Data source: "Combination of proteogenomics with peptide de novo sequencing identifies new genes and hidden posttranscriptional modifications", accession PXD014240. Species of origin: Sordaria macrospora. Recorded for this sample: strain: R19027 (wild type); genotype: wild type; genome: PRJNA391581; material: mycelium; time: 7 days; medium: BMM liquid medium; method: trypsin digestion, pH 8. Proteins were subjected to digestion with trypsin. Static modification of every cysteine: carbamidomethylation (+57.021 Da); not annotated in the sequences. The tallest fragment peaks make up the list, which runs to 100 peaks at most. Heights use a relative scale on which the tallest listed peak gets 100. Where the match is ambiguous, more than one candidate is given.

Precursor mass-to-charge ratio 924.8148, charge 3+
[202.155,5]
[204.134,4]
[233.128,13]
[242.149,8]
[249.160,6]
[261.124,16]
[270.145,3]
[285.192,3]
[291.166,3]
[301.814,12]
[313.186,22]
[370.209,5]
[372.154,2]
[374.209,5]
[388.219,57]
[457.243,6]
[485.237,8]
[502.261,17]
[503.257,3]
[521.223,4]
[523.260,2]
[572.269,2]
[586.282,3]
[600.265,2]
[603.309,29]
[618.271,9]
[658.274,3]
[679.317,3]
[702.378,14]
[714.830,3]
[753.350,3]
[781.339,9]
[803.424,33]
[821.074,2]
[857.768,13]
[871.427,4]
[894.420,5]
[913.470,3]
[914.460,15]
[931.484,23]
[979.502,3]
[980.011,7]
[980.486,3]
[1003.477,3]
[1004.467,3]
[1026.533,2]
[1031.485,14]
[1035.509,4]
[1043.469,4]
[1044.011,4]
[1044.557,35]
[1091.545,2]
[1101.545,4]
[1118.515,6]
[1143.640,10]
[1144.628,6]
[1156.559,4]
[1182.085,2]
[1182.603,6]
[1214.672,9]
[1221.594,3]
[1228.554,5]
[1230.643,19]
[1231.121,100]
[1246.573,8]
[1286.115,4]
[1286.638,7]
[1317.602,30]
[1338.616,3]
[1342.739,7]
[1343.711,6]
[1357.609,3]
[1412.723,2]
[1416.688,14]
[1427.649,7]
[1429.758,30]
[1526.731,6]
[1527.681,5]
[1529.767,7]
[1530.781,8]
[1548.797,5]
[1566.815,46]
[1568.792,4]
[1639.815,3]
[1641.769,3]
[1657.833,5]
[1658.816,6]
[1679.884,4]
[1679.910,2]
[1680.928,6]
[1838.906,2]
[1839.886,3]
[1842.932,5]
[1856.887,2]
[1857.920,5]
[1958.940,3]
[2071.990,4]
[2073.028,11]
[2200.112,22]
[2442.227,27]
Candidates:
  ALQPYIEDYIHSQAVLQTVTNPSGK, probability 99%
Theoretical neutral mass: 2771.4130 Da
Bonds covered: 20 of 24
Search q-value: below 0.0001
Protein's organism: Sordaria macrospora
Marked peaks: [(388.219, "y4"), (1566.815, "y15"), (1044.557, "y10"), (803.424, "y8"), (1429.758, "y14"), (603.309, "y6"), (2442.227, "y22-H2O"), (931.484, "y9"), (313.186, "b3"), (2200.112, "y20"), (502.261, "y5"), (261.124, "internal PY"), (914.460, "y9-NH3"), (702.378, "y7"), (233.128, "internal PY-CO"), (1143.640, "y11"), (1214.672, "y12"), (781.339, "internal PYIEDY"), (242.149, "internal LQ"), (485.237, "y5-NH3"), (1342.739, "y13"), (457.243, "y9-H2O++"), (374.209, "internal PYI"), (370.209, "y4-H2O"), (1548.797, "y15-H2O"), (1044.011, "y19++"), (204.134, "y2"), (1035.509, "y19-NH3++"), (521.223, "internal YIED"), (913.470, "y9-H2O"), (291.166, "y3"), (586.282, "y6-NH3"), (285.192, "a3"), (979.502, "y18++"), (1182.085, "y21++"), (1679.910, "y16"), (1412.723, "y14-NH3")]